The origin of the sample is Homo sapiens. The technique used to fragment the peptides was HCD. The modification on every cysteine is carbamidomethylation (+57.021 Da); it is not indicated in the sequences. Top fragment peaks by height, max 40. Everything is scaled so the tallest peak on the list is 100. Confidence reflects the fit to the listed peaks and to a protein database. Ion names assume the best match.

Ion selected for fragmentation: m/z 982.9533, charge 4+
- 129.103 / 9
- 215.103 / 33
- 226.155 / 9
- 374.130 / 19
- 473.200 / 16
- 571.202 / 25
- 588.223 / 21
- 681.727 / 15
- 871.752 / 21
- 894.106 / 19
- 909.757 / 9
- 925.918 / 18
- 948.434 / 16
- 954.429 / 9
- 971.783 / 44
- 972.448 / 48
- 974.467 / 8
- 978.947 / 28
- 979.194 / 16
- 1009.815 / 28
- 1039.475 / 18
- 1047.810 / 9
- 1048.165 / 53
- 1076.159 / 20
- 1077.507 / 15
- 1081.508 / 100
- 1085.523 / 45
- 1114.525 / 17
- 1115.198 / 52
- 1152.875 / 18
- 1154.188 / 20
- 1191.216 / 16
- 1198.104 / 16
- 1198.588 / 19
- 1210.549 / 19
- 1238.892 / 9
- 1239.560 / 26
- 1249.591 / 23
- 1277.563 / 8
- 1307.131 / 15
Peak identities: {"129.103": "y1-H2O", "215.103": "b2", "226.155": "int(PK)", "374.130": "int(DSGN)", "473.200": "b5", "571.202": "b6-NH3", "588.223": "b6", "909.757": "y23+++", "971.783": "y25+++", "1047.810": "y27+++", "1077.507": "y8", "1081.508": "y28+++", "1085.523": "y18++", "1114.525": "y29+++", "1152.875": "y30+++", "1198.104": "y20++", "1238.892": "y33+++"}
Rank 1: VDSGNDVTDIADDGCPKPPEIAHGYVEHSVRYQCK, fairly confident
Modified residues: only the fixed ones | Elemental formula: C166H254N48O59S2 | Error: +1.2 ppm | Protein: Haptoglobin (HP, P00738) | Protein positions: 19-53 | Precursor neutral mass: 3927.784 Da | Order not fixed by the main ion series: V1-D2, S3-N5, D9-I10, A11-D12, D13-C15, P16-K17, P18-E27, H28-K35